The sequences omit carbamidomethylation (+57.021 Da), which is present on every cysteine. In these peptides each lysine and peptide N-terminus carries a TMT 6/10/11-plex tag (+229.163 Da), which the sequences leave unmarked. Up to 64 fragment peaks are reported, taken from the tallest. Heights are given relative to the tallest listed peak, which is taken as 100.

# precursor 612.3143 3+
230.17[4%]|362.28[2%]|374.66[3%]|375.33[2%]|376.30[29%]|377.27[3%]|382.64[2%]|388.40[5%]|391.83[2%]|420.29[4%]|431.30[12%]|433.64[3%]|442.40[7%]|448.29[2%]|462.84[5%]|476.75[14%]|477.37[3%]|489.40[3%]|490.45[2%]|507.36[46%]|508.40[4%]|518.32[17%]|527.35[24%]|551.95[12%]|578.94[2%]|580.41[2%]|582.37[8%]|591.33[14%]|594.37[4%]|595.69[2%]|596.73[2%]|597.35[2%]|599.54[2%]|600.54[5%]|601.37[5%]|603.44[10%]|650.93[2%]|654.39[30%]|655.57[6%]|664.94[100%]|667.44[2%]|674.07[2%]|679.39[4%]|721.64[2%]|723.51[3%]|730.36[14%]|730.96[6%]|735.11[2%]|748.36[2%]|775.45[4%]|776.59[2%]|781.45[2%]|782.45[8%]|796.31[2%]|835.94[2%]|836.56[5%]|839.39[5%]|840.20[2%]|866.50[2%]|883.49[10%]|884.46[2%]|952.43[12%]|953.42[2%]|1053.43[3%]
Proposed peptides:
* SAGSM(ox)CITQFMK, 99%
Monoisotopic mass: 1833.9193 Da
Precursor error: +1.0 ppm
Explained intensity: 75%
Backbone bonds with an ion: 8 of 11
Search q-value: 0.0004
Organism: Homo sapiens
Order not shown by the fragments: S1-A2, G3-M5
Fragment matches:
b(10)^2 664.94
y(2) 507.36
y(3) 654.39
y(1) 376.30
b(8)^2 527.35
b(8)-H2O^2 518.32
b(11)^2 730.36
b(7)^2 476.75
b(9)^2 591.33
b(7) 952.43
y(5) 883.49
y(4) 782.45
b(9)-H2O^2 582.37
y(5)^2 442.40
y(3)+i 655.57
b(6) 839.39
b(2) 388.40
y(2)+i 508.40
b(5) 679.39
b(6)^2 420.29
y(2)-H2O 489.40
y(1)+i 377.27
b(8) 1053.43
y(4)^2 391.83
y(5)-NH3 866.50
b(7)+i 953.42
b(6)+i 840.20
y(5)+i 884.46

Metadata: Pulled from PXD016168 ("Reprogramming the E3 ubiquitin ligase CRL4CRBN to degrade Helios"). The sample derives from Homo sapiens. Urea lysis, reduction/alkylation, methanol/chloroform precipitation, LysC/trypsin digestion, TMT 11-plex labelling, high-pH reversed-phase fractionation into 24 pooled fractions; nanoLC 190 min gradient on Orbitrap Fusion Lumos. Experimental condition: run type: fraction series; strain: Jurkat; material: cells; health: T-cell acute lymphoblastic leukemia cell line; time: 4 hours; tmt channels: vehicle (DMSO) x3, ALV1 1 µM, ALV2 1 µM; fraction: 3. Enzyme: trypsin. Precursors were fragmented using CID; instrument: Orbitrap Fusion Lumos. The fragment scans are low resolution (about ±0.5 m/z).